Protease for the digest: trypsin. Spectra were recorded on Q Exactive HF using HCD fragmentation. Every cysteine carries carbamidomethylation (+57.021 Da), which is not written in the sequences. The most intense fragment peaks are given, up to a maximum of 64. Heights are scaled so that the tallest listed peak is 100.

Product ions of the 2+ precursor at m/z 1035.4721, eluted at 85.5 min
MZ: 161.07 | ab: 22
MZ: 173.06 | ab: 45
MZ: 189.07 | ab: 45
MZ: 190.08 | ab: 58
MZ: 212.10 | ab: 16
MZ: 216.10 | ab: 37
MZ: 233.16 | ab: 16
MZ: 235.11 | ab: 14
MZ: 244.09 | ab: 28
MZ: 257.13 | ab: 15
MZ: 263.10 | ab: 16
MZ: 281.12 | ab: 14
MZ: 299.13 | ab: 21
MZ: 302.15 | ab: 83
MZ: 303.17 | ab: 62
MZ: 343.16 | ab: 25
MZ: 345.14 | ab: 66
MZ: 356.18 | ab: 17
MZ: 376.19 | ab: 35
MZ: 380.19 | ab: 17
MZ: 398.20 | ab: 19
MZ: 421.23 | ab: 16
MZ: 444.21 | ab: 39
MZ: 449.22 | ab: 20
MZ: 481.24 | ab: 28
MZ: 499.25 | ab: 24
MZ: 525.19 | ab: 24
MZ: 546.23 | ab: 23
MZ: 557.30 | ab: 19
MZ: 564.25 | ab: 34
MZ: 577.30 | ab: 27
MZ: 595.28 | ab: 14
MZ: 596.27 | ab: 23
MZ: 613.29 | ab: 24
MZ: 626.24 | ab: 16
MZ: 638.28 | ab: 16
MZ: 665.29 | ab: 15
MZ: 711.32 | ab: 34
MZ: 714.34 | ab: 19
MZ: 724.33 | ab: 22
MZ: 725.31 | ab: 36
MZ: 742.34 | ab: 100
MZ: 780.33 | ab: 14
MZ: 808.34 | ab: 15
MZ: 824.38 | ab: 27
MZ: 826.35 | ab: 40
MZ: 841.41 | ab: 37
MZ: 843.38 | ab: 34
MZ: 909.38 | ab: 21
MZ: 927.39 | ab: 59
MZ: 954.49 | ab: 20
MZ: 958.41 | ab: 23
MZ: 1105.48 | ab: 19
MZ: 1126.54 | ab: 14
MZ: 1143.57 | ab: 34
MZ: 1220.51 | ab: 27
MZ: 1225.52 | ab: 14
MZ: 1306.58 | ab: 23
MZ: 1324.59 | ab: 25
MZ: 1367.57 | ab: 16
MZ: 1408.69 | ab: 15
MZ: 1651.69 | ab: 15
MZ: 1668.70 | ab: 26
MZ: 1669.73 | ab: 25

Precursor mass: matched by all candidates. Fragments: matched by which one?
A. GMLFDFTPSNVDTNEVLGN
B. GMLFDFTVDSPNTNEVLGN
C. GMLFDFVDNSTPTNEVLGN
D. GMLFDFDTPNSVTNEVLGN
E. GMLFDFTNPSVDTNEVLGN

GMLFDFDTPNSVTNEVLGN, option D. The counts of b and y ions that match are 9 for A, 9 for B, 9 for C, 13 for D and 9 for E.

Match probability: 99%
Assignments: y2 190.08 | y3 303.17 | y11 1143.57 | b2 189.07 | b3 302.15 | b4 449.22 | b5 564.25 | b6 711.32 | b7 826.35 | b8 927.39 | b11 1225.52 | b12 1324.59 | b15 1668.70 | y2-NH3 173.06 | y11-NH3 1126.54 | b5-H2O 546.23 | b7-H2O 808.34 | b8-H2O 909.38 | b12-H2O 1306.58 | b15-NH3 1651.69 | a2 161.07 | a4 421.23 | internal PNS-H2O 281.12 | internal PNS 299.13 | internal NEV 343.16 | internal TNE 345.14 | internal LFD 376.19 | internal PNSV 398.20 | internal VTNE 444.21 | internal PNSVT 499.25 | internal FDFD 525.19